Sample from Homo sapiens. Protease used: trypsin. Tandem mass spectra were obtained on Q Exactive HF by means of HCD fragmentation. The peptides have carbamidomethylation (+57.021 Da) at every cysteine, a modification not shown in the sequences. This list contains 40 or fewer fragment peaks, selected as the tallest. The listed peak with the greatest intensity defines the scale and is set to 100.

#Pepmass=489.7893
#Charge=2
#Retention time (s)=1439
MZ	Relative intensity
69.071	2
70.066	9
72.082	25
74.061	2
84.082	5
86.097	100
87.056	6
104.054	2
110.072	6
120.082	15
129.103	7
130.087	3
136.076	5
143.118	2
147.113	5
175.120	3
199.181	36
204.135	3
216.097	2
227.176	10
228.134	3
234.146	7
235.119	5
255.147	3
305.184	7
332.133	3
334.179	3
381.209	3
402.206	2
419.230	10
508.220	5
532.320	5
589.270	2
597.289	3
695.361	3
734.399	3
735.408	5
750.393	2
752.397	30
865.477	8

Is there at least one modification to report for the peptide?
No, there is none to report.

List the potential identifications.
ILGYINTGK (high)

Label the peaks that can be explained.
86.097 -> L/I immonium; 199.181 -> a2; 752.397 -> y7; 227.176 -> b2; 419.230 -> y4; 865.477 -> y8; 129.103 -> y1-H2O; 305.184 -> y3; 87.056 -> N immonium; 136.076 -> Y immonium; 84.082 -> K-NH3 immonium; 147.113 -> y1; 130.087 -> y1-NH3; 204.135 -> y2; 228.134 -> int. IN; 334.179 -> int. LGY; 216.097 -> int. NT; 74.061 -> T immonium